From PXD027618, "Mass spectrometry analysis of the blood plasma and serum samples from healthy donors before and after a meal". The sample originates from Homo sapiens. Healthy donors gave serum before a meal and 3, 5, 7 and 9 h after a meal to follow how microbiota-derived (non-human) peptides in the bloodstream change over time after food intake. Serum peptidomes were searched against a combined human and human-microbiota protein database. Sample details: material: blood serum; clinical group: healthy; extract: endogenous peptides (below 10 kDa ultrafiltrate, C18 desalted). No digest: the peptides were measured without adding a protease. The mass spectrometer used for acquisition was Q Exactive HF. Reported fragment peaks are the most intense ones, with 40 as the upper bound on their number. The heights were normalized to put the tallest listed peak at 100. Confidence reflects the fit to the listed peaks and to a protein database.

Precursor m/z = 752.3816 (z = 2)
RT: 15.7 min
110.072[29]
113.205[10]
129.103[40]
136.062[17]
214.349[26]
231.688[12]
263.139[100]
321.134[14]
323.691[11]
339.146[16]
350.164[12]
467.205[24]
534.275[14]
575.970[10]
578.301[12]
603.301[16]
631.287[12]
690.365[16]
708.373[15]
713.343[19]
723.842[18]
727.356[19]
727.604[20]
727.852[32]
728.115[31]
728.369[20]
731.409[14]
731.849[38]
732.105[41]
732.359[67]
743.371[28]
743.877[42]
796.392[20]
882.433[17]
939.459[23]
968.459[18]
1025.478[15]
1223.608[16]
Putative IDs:
1) SNHQKISSGKSSPF 99%
Error: +0.6 ppm
Annotation:
263.14	y2 +PF
796.39	y8
339.15	b3 +SNH
467.21	b4 +Q
708.37	b6 +KI
882.43	b8 +SS
939.46	b9 +G
534.28	b10^2 +K
321.13	b3-H2O
690.37	b6-H2O
1223.61	b12-H2O
743.37	precursor-H2O^2
743.88	precursor-NH3^2
110.07	imm. H